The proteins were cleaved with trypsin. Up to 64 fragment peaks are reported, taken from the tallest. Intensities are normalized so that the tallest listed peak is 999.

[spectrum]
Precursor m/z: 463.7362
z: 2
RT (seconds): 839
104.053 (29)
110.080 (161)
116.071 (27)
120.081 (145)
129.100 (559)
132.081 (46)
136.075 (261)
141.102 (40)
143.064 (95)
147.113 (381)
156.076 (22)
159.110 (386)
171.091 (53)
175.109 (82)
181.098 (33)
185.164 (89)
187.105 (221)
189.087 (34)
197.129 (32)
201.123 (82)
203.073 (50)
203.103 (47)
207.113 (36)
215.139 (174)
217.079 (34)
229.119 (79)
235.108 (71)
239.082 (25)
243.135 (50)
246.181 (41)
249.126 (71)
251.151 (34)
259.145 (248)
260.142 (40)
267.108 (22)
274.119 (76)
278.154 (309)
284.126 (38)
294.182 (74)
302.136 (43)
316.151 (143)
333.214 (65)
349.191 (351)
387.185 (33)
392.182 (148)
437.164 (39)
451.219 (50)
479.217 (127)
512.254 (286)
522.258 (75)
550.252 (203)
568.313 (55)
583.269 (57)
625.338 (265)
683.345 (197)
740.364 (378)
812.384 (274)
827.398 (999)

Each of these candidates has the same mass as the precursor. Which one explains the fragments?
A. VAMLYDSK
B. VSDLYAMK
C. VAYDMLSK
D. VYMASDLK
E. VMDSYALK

B fits best.

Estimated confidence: 99%
Labelled peaks:
y1 +K 147.11
y2 +M 278.15
y3 +A 349.19
y4 +Y 512.25
y5 +L 625.34
y6 +D 740.36
y7 +S 827.40
b2 +VS 187.11
b3 +D 302.14
y2-H2O 260.14
b3-H2O 284.13
a2 159.11
internal-DL-CO 201.12
internal-YA-CO 207.11
internal-DL 229.12
internal-YA 235.11
internal-SDL 316.15
internal-DLY 392.18
internal-SDLY 479.22
imm(M) 104.05
imm(Y) 136.08